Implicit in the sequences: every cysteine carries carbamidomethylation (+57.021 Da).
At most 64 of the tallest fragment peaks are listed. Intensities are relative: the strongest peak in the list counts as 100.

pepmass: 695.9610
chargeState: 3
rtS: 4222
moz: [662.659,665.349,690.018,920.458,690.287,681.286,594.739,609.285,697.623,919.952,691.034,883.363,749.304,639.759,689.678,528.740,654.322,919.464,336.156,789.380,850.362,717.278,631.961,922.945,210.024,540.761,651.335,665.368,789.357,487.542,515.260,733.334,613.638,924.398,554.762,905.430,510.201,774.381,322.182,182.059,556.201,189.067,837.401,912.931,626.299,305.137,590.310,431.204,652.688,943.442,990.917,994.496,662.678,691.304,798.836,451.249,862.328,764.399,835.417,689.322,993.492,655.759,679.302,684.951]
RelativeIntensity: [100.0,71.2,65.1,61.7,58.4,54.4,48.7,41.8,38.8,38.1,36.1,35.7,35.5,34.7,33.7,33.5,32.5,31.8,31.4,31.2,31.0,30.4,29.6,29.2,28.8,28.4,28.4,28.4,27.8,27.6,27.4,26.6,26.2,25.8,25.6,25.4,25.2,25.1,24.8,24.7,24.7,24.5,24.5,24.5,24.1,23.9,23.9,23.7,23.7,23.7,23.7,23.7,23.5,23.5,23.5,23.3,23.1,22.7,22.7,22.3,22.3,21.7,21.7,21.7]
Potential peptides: no peptide assigned

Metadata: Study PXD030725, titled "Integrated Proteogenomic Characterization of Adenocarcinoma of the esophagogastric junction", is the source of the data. Organism of origin: Homo sapiens. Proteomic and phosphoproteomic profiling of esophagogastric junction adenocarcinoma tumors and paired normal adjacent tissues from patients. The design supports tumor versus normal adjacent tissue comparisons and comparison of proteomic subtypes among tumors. Digestion: trypsin. MS/MS acquired on autoflex.